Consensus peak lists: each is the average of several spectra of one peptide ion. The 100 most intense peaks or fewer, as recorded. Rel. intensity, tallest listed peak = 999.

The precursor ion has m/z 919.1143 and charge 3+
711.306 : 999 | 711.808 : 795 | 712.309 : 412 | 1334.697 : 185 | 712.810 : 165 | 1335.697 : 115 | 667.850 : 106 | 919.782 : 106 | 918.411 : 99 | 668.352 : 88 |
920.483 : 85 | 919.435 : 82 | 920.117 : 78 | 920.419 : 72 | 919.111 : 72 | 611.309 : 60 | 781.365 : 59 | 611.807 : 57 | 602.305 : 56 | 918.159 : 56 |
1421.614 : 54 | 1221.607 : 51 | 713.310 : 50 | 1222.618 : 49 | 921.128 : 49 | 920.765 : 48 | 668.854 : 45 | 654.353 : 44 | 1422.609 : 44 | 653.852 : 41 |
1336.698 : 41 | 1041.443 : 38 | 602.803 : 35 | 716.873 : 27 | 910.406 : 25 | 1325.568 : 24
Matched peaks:
602.305  b_11-H2O++
602.803  b_11-H2O++ isotope
611.309  b_11++
611.807  b_11++ isotope
667.850  b_12++
668.352  b_12++ isotope
668.854  b_12++ 2nd isotope
711.306  y_13++
711.808  y_13++ isotope
712.309  y_13++ 2nd isotope
712.810  y_13++ 3rd isotope
781.365  y_7+
910.406  y_8+
919.111  p+++
919.435  p+++ isotope
919.782  p+++ 2nd isotope
920.117  p+++ 3rd isotope
1041.443  y_9+
1221.607  b_11+
1222.618  b_11+ isotope
1334.697  b_12+
1335.697  b_12+ isotope
1336.698  b_12+ 2nd isotope
1421.614  y_13+
1422.609  y_13+ isotope
Putative peptide: IDLHLWVEGTGIPPDAMEPDSATYK
Estimated confidence: uncertain

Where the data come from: The sample was obtained from Zea mays. Precursor fragmentation: CID.